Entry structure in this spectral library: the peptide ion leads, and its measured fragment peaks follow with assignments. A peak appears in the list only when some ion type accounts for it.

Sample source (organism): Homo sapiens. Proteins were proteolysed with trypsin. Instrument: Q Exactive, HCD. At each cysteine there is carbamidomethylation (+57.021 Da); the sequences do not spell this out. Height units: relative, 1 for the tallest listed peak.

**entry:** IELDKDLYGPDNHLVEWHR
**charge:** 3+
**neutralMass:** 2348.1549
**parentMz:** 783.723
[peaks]
110.071 : 1.00 = immonium H
136.075 : 0.27 = immonium Y
158.092 : 0.07 = y1-NH3
159.091 : 0.08 = immonium W
175.118 : 0.56 = y1
201.123 : 0.15 = internal LD-CO
213.086 : 0.06 = internal PD
215.138 : 0.65 = a2
223.154 : 0.05 = internal HL-CO
229.117 : 0.08 = internal LD
243.133 : 0.64 = b2
244.129 : 0.24 = internal DK
251.149 : 0.06 = internal HL
252.108 : 0.09 = internal NH
295.150 : 0.10 = y2-NH3
312.177 : 0.13 = y2
327.128 : 0.05 = internal PDN
357.212 : 0.07 = internal LDK
359.155 : 0.11 = internal DKD
471.245 : 0.05 = b4
472.240 : 0.13 = internal LDKD
481.230 : 0.05 = y3-NH3
488.756 : 0.06 = y7(2+)
498.255 : 0.27 = y3
545.779 : 0.09 = y8(2+)
627.298 : 0.30 = y4
651.817 : 0.09 = y10(2+)
680.328 : 0.21 = y11(2+)
696.355 : 0.05 = b6-H2O
703.014 : 0.09 = y17(3+)
714.365 : 0.11 = b6
726.366 : 0.56 = y5
755.862 : 0.07 = b13(2+)
761.861 : 0.15 = y12(2+)
777.718 : 0.06 = p-H2O(3+)
778.051 : 0.14 = p-NH3(3+)
812.404 : 0.06 = b14(2+)
818.402 : 0.11 = y13(2+)
827.449 : 0.05 = b7
839.448 : 0.44 = y6
875.915 : 0.16 = y14(2+)
939.965 : 0.07 = y15(2+)
940.461 : 0.10 = y15(2+) iso1
976.504 : 0.13 = y7
990.512 : 0.05 = b8
997.473 : 0.10 = y16(2+)
1054.021 : 0.11 = y17(2+)
1090.549 : 0.10 = y8
1302.633 : 0.08 = y10
1359.649 : 0.14 = y11
1522.716 : 0.05 = y12
$$$$
Confidence: 99%

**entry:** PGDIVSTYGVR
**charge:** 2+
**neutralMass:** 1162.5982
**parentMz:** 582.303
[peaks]
112.087 : 0.02 = immonium R-NH3
127.086 : 0.12 = a2
129.102 : 0.06 = internal GV-CO
136.075 : 0.13 = immonium Y
155.081 : 0.22 = b2
157.096 : 0.02 = internal GV
158.092 : 0.08 = y1-NH3
175.118 : 0.21 = y1
185.165 : 0.02 = internal IV-CO
201.123 : 0.07 = internal DI-CO
213.159 : 0.02 = internal IV
221.092 : 0.03 = internal YG
229.118 : 0.04 = internal DI
237.122 : 0.03 = internal TY-CO
257.161 : 0.02 = y2-NH3
265.118 : 0.02 = internal TY
270.108 : 1.00 = b3
274.186 : 0.02 = y2
286.139 : 0.05 = internal GDI
314.180 : 0.06 = y3-NH3
322.138 : 0.02 = internal TYG
331.208 : 0.06 = y3
355.197 : 0.35 = a4
383.191 : 0.27 = b4
409.169 : 0.03 = internal STYG
454.265 : 0.05 = a5
477.245 : 0.05 = y4-NH3
482.259 : 0.13 = b5
494.270 : 0.06 = y4
573.300 : 0.05 = p-H2O(2+)
595.317 : 0.09 = y5
665.326 : 0.02 = y6-NH3
682.350 : 0.63 = y6
763.405 : 0.02 = y7-H2O
781.417 : 0.60 = y7
894.500 : 0.16 = y8
1009.526 : 0.14 = y9
1066.549 : 0.31 = y10
$$$$
Confidence: 99%